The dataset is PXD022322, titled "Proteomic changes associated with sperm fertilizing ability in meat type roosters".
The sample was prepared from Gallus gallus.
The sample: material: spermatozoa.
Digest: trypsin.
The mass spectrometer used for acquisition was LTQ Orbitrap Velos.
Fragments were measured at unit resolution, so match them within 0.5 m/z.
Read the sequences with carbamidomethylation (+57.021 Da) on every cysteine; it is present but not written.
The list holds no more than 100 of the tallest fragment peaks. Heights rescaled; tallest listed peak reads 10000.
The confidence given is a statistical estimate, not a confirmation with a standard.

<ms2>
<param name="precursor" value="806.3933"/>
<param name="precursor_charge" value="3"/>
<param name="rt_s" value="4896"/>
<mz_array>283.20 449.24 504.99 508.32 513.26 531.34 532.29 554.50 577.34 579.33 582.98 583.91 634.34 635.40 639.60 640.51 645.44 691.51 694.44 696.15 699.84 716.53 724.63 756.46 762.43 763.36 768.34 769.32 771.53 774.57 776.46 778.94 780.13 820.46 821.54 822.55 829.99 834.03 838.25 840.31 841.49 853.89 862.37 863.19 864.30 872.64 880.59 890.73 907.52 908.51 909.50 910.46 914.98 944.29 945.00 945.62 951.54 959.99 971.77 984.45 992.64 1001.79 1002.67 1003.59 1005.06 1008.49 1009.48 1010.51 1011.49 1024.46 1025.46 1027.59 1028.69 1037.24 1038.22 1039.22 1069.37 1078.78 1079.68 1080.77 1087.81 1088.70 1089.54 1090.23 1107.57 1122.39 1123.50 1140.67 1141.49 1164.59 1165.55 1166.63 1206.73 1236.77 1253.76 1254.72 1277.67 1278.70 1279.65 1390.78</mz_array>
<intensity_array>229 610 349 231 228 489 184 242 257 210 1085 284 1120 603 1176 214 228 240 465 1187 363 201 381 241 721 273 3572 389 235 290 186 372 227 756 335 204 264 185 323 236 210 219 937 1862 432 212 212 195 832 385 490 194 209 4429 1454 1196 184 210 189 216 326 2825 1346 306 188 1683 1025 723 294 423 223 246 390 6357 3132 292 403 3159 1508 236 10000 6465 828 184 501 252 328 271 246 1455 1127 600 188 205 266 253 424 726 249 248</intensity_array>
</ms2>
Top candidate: DKTADYFWLIGVTSWGKGCGR
Match probability: 0.99
Calculated mass: 2416.1634 Da
Protein: Acrosin (ACR, A0A1D5NYZ9)
Position in protein: 252-272
Measured neutral mass: 2416.158 Da
Interpreted peaks:
y4: 449.24
b5-H2O: 513.26
b5: 531.34
b5 isotope: 532.29
y5: 577.34
y11²⁺: 582.98
y6: 634.34
y6 isotope: 635.40
y12²⁺: 639.60
b6: 694.44
y13²⁺: 696.15
y20³⁺: 768.34
y7: 820.46
y7 isotope: 821.54
y15²⁺: 862.37
y8: 907.52
y8 isotope: 908.51
y16²⁺: 944.29
y17²⁺: 1001.79
y9: 1008.49
b8: 1027.59
y18²⁺: 1037.24
y19-H2O²⁺: 1078.78
y19²⁺: 1087.81
y10: 1107.57
b9-NH3: 1123.50
b9: 1140.67
b9 isotope: 1141.49
y11: 1164.59
y11 isotope: 1165.55
b10: 1253.76
b10 isotope: 1254.72
y12: 1277.67
y13: 1390.78